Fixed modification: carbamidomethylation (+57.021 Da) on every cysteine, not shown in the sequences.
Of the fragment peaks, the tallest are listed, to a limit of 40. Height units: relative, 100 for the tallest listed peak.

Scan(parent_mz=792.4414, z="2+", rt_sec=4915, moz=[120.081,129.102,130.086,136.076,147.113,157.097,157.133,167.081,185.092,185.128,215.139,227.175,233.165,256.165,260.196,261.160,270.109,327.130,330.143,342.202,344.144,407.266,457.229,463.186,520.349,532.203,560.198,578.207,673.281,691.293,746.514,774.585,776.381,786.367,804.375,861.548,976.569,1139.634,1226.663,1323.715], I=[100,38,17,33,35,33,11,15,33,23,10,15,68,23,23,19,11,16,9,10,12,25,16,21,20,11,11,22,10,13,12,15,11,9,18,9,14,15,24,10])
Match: IFPSYDDLLLFLK 0.99
Modifications: none
Bond coverage: 10 of 12
Source protein: Uncharacterized protein (TDE_2416, Q73JK2)
Species: Treponema denticola
Precursor neutral mass: 1582.868 Da
Order taken from the database: I1-F2
Fragment ions:
y1 147.113
y2 260.196
y3 407.266
y4 520.349
y6 746.514
y7 861.548
y8 976.569
y9 1139.634
y10 1226.663
y11 1323.715
b2 261.160
y1-H2O 129.102
y1-NH3 130.086
a2 233.165
int. PS-CO 157.097
int. PS-H2O 167.081
int. PS 185.092
int. LL 227.175
int. DLL 342.202
int. DDL 344.144
int. DDLL 457.229
int. PSYDD 578.207
int. PSYDDL 691.293
imm. F 120.081
imm. Y 136.076

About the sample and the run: The sample was obtained from Treponema denticola ATCC 35405. Recorded for this sample: strain: ATCC 35405. Cleaved with trypsin. What were the spectra measured on? Q Exactive.